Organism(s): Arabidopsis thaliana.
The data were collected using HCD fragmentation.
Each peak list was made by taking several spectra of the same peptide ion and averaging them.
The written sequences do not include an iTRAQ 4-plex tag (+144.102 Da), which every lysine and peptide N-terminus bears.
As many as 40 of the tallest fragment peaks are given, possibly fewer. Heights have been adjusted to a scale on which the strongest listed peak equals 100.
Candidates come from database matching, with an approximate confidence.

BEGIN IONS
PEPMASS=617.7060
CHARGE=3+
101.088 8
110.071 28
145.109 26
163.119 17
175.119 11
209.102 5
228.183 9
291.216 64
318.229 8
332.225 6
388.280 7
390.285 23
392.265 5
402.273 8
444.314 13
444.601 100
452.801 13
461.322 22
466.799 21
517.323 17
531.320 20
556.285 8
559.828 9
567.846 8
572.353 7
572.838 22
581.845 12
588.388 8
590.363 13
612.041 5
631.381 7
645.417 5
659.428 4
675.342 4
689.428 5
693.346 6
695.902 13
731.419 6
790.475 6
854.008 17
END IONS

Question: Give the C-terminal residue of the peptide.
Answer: K, lysine.

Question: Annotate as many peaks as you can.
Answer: y1 = 291.216, y2 = 390.285, y3 = 461.322, y4 = 590.363, y5 = 689.428, y6 = 790.475, b3 2+ = 402.273, b4 2+ = 466.799, b5 2+ = 531.320, b6 2+ = 581.845, b7 2+ = 631.381, b8 2+ = 695.902, b9 2+ = 731.419, y4-H2O = 572.353, b6-H2O 2+ = 572.838, whole tag = 145.109

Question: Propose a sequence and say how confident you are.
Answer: NKKEETVEAVK 0.99

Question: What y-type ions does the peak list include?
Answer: y1, y2, y3, y4, y5 and y6.